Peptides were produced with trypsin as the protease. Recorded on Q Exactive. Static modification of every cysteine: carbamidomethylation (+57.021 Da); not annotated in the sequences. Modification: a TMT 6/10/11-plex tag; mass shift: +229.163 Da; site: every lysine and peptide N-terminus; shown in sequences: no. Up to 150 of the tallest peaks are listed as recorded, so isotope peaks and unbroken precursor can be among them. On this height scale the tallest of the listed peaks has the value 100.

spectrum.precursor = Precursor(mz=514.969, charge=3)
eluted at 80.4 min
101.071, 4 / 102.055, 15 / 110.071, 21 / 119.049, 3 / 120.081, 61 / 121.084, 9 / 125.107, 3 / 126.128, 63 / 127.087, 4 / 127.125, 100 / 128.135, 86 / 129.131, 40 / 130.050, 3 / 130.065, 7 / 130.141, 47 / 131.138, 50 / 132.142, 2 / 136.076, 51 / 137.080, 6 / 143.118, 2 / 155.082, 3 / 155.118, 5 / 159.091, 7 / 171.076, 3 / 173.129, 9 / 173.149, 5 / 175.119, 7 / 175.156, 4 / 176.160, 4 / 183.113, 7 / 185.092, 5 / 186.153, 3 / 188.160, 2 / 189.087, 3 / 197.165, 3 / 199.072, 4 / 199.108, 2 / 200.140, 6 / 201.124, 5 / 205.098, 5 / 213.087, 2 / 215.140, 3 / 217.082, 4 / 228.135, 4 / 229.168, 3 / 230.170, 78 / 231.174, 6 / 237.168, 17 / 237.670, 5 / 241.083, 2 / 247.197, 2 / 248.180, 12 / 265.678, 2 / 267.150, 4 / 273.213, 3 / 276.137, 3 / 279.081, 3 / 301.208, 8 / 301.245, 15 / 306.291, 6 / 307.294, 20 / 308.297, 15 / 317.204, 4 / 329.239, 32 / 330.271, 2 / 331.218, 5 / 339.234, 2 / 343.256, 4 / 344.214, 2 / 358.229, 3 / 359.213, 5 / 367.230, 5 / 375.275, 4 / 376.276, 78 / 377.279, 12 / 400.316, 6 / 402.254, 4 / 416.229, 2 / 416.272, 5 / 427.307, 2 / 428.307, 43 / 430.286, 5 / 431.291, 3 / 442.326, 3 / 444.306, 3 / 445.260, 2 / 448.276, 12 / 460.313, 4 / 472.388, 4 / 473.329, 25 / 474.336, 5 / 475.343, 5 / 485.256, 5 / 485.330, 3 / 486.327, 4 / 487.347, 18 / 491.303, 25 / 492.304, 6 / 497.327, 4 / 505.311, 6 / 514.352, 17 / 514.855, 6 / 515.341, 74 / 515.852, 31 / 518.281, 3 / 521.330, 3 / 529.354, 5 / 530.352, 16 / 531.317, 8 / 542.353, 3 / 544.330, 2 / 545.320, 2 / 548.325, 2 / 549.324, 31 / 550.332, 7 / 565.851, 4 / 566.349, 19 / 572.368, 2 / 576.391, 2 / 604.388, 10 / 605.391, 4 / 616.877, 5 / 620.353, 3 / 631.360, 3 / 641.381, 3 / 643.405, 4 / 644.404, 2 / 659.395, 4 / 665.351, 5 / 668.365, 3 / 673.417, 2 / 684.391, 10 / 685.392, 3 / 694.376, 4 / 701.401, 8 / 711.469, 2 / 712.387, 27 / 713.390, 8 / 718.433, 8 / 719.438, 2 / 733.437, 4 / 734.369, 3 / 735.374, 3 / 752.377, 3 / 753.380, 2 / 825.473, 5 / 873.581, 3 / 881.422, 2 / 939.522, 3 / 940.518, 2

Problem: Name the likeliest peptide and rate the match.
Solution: AFTYINLDK, confident, 99%

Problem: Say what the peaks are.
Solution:
imm F 120.081
imm F 13C 121.084
reporter ion 126.128
reporter ion 127.125
reporter ion 128.135
reporter ion 129.131
reporter ion 130.141
reporter ion 131.138
reporter ion 13C 132.142
imm Y 136.076
imm Y 13C 137.080
tag ion 230.170
tag ion 13C 231.174
a1 273.213
b1 301.208
y1 376.276
y1 13C 377.279
b2 448.276
y2 491.303
y2 13C 492.304
a3 521.330
b3-H2O 531.317
b3 549.324
b3 13C 550.332
y3 604.388
y3 13C 605.391
a4 684.391
a4 13C 685.392
b4-H2O 694.376
y4-NH3 701.401
b4 712.387
b4 13C 713.390
y4 718.433
y4 13C 719.438
b5 825.473
b6 939.522
b6 13C 940.518

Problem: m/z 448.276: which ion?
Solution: For m/z 448.276, the assignment is b2: the first 2 residues (AF), charge 1+.

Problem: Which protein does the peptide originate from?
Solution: Transferrin receptor protein 1 (TFRC, Q9GLD3), residues 488 to 496 (other genes whose proteins hold it: 3).

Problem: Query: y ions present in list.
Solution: y1, y2, y3 and y4.